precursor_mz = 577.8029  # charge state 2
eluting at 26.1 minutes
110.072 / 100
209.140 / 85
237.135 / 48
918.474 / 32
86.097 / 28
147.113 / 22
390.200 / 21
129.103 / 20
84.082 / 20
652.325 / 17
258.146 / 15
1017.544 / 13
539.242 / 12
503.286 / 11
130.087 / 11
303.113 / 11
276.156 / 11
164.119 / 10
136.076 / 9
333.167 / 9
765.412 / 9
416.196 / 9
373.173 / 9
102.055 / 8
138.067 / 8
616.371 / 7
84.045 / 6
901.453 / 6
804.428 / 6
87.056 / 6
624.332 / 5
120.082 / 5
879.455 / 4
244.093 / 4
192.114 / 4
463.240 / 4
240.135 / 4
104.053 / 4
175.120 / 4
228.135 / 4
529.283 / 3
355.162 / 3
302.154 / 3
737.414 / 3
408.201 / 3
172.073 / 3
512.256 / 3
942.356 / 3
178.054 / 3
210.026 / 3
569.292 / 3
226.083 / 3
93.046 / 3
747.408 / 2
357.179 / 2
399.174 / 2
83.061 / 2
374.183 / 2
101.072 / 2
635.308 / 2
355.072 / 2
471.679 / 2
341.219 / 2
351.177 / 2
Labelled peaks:
110.072,immonium H
209.140,a2
237.135,b2
918.474,y8
86.097,immonium L/I
147.113,y1
390.200,y3
129.103,y1-H2O
84.082,immonium K-NH3
652.325,b6
258.146,y2-H2O
1017.544,y9
539.242,b5
503.286,y4
130.087,y1-NH3
303.113,int NGM
276.156,y2
333.167,b3-H2O
765.412,b7
416.196,int NGML
373.173,y3-NH3
102.055,immonium E
616.371,y5
84.045,immonium E-H2O
901.453,y8-NH3
804.428,y7
87.056,immonium N
624.332,a6
879.455,b8
244.093,int NE
104.053,immonium M
228.135,int LN
302.154,int GML
737.414,a7
408.201,b4
172.073,int NG
569.292,parent-NH3²⁺
226.083,int NE-H2O
747.408,y6
357.179,int LNE
341.219,int LLN
351.177,b3
Candidate peptides:
* HVNGMLLNEK (0.99)
Mods: none
Precursor error: -0.1 ppm
Intensity explained: 88%
Cleavages seen: 9 of 9
From protein: Polyadenylate-binding protein (FUG_LOCUS728, A0A2H3G547)
Position in protein: 206-215
Order not shown by the fragments: none

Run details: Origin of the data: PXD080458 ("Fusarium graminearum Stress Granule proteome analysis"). The sample was sourced from Fusarium graminearum. The sample: extract: stress granule-enriched fraction. The protease used was trypsin. Mass spectrometer used: Q Exactive.